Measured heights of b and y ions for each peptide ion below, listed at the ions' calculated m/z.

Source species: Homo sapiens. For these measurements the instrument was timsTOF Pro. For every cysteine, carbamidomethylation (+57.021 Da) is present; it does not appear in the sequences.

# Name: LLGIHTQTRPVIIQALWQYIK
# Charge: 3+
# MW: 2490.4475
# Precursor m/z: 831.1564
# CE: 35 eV
# m/z	Relative (%)	Ion
227.18	25	b2+
260.20	74	y2+
284.20	91	b3+
397.28	56	b4+
423.26	100	y3+
510.80	42	b9++
525.29	44	y8++
534.34	38	b5+
551.32	29	y4+
559.33	45	b10++
608.86	44	b11++
635.39	28	b6+
665.40	51	b12++
721.95	85	b13++
737.40	40	y5+
763.45	23	b7+
785.98	35	b14++
814.49	31	y13++
821.49	40	b15++
850.48	8	y6+
865.01	38	y14++
878.04	49	b16++
921.52	15	y7+
929.04	28	y15++
971.08	29	b17++
979.56	58	y16++
1035.10	50	b18++
1048.09	89	y17++
1049.58	8	y8+
1104.64	49	y18++
1116.64	10	b19++
1117.65	60	b10+
1133.15	65	y19++
1173.18	31	b20++
1216.72	33	b11+
1471.87	8	y12+

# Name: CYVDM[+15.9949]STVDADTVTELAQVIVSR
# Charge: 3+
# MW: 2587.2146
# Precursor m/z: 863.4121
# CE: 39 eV
# m/z	Relative (%)	Ion
423.17	89	b3+
474.30	75	y4+
538.20	89	b4+
573.37	96	y5+
685.23	17	b5+
701.43	100	y6+
772.26	60	b6+
772.47	57	y7+
873.31	53	b7+
885.55	33	y8+
972.38	15	b8+
1014.59	32	y9+
1087.41	15	b9+
1115.64	14	y10+
1473.59	29	b13+

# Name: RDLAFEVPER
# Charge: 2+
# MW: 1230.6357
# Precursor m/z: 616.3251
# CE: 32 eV
# m/z	Relative (%)	Ion
272.14	39	b2+
385.22	20	b3+
401.21	58	y3+
456.26	21	b4+
500.28	16	y4+
603.32	48	b5+
629.33	44	y5+
732.37	100	b6+
776.39	30	y6+
831.44	22	b7+
960.51	34	y8+
1057.53	39	b9+
1075.54	32	y9+

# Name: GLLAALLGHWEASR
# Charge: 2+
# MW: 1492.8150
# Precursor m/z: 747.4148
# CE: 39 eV
# m/z	Relative (%)	Ion
262.15	14	y2+
284.20	20	b3+
333.19	39	y3+
355.23	38	b4+
426.27	54	b5+
462.23	14	y4+
539.36	40	b6+
648.31	58	y5+
652.44	4	b7+
709.46	31	b8+
785.37	83	y6+
842.39	100	y7+
846.52	19	b9+
955.47	63	y8+
1068.56	16	y9+
1139.60	27	y10+
1161.64	18	b11+
1210.63	15	y11+
1232.68	14	b12+

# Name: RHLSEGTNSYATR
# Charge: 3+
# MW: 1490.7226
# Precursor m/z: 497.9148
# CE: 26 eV
# m/z	Relative (%)	Ion
247.65	48	b4++
255.64	51	y4++
276.17	38	y2+
294.17	31	b2+
312.17	48	b5++
340.68	72	b6++
347.20	100	y3+
391.20	47	b7++
407.25	84	b3+
448.22	43	b8++
491.74	36	b9++
494.28	44	b4+
510.27	78	y4+
597.30	100	y5+
623.33	61	b5+
659.31	34	b12++
668.32	27	y12++
680.35	43	b6+
711.34	88	y6+
781.40	30	b7+
812.39	31	y7+
869.41	35	y8+
895.44	32	b8+
982.47	15	b9+
998.45	20	y9+

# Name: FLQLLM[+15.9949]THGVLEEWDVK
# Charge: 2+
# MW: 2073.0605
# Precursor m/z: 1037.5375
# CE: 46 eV
# m/z	Relative (%)	Ion
246.18	55	y2+
361.21	100	y3+
389.22	79	b3+
502.30	43	b4+
547.29	58	y4+
615.39	33	b5+
676.33	73	y5+
762.42	23	b6+
805.37	43	y6+
918.46	46	y7+
1000.53	47	b8+
1017.53	23	y8+
1057.55	24	b9+
1074.55	39	y9+
1211.61	49	y10+
1459.69	43	y12+

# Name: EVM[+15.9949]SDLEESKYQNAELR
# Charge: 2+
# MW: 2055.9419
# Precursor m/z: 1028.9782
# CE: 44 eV
# m/z	Relative (%)	Ion
288.20	58	y2+
417.25	32	y3+
578.21	32	b5+
602.33	66	y5+
691.30	100	b6+
730.38	76	y6+
820.34	46	b7+
893.45	33	y7+
1021.54	54	y8+
1036.41	38	b9+
1327.57	59	b11+
1366.66	41	y11+
1455.63	51	b12+

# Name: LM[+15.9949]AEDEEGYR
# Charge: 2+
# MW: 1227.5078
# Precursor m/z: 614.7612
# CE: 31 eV
# m/z	Relative (%)	Ion
261.13	100	b2+
338.18	60	y2+
395.20	28	y3+
461.21	25	b4+
524.25	53	y4+
576.23	30	b5+
653.29	65	y5+
768.32	64	y6+
897.36	64	y7+
968.40	67	y8+
1115.43	85	y9+